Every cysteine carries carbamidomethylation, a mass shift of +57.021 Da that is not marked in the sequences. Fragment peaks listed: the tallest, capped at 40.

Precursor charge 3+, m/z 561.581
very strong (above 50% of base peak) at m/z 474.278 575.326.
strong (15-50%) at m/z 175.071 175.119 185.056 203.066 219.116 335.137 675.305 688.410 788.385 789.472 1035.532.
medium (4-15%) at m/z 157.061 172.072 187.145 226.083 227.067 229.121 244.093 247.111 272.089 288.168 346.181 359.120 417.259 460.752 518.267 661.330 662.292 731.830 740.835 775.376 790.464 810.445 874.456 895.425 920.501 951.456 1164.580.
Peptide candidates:
1. DSSDNEDMTITGGGKR: 99%
PTMs: none
Elemental formula: C64H107N21O30S
Calculated monoisotopic mass: 1681.7213 Da
Explained intensity: 71%
Bonds covered: 10 of 15
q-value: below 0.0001
Taxon: Pseudomonas aeruginosa
Residues the ladder does not order: D1-S2, S3-N5, G13-K15
Fragment ions:
m/z 575.33: y6
m/z 474.28: y5
m/z 175.07: a2
m/z 688.41: y7
m/z 203.07: b2
m/z 789.47: y8
m/z 175.12: y1
m/z 1035.53: y10
m/z 185.06: b2-H2O
m/z 244.09: internal NE
m/z 288.17: y6++
m/z 920.50: y9
m/z 518.27: y10++
m/z 359.12: internal DNE
m/z 226.08: internal NE-H2O
m/z 460.75: y9++
m/z 272.09: b3-H2O
m/z 172.07: internal GGG
m/z 346.18: internal MTI
m/z 417.26: y4
m/z 740.84: y14++
m/z 731.83: y14-H2O++
m/z 1164.58: y11

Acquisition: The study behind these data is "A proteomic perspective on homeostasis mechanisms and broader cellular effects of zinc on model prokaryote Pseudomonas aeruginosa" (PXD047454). The sample derives from Pseudomonas aeruginosa PAO1. Conditions of this sample: material: cells; medium: M9 minimal medium; time: 16 h (mid-log phase). The digesting enzyme was trypsin. Acquired on Q Exactive.